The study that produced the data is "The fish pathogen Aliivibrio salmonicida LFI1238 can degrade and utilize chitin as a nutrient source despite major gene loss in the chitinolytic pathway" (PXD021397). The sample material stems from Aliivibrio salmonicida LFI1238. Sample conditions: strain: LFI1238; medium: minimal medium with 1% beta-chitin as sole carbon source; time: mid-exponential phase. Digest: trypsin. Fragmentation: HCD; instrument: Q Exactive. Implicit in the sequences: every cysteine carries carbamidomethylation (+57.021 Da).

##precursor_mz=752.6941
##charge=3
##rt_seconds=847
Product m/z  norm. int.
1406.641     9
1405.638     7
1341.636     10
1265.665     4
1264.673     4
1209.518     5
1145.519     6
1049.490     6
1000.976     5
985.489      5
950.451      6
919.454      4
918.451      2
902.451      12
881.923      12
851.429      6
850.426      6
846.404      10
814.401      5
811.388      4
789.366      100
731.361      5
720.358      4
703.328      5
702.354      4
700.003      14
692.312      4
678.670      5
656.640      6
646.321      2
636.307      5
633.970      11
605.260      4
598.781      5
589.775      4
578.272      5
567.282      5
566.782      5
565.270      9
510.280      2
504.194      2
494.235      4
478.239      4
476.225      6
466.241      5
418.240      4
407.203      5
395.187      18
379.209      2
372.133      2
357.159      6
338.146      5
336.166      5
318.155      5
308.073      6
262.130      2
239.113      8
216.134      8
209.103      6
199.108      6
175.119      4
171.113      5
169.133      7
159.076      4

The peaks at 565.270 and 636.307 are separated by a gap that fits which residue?
Gap: 71.037 | Match: alanine (A) | Residue mass: 71.037

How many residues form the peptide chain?
Peptide length = 21 residues.

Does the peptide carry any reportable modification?
Yes, record oxidation on M13.

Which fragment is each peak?
159.076 → b2
171.113 → internal PT-CO
175.119 → y1
199.108 → internal PT
209.103 → internal HA
216.134 → internal SK
239.113 → internal TH
308.073 → internal CM(ox)
318.155 → internal PTH-H2O
336.166 → internal PTH
338.146 → y6-NH3²⁺
357.159 → internal PVC
372.133 → internal PNC
395.187 → y7²⁺
407.203 → internal APTH
418.240 → y4
466.241 → a5
476.225 → b5-H2O
478.239 → internal PTHAA
494.235 → b5
504.194 → internal PVCM(ox)
565.270 → b6
578.272 → y5
605.260 → y10²⁺
636.307 → b7
692.312 → y6
700.003 → y19³⁺
703.328 → y12²⁺
731.361 → parent-CH4SO³⁺
789.366 → y7
814.401 → y15-CH4SO²⁺
846.404 → y15²⁺
851.429 → b9
881.923 → y16²⁺
902.451 → y8
918.451 → y17-CH4SO²⁺
950.451 → y17²⁺
985.489 → y9-CH4SO
1000.976 → y18²⁺
1049.490 → y9
1145.519 → y10-CH4SO
1209.518 → y10
1341.636 → y12-CH4SO
1405.638 → y12
1406.641 → y12+i

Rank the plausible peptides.
SAPTHAASKPVCM(ox)IPNCAATR
Estimated probability: 0.99